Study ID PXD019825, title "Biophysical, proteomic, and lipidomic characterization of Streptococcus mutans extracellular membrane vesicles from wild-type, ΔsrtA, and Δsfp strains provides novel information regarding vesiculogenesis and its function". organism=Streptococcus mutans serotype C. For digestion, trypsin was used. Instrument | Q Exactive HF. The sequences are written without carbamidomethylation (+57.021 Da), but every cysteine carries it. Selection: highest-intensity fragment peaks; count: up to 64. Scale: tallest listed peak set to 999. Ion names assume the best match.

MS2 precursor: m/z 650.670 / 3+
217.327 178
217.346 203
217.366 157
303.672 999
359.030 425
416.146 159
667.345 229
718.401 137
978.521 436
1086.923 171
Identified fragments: 718.401: y6, 978.521: y8 +PY, 667.345: b6
Top candidate: THSEVLFSAPYLKENSK - low, 60%; else anything else - low, 40%
Precursor neutral mass: 1948.988 Da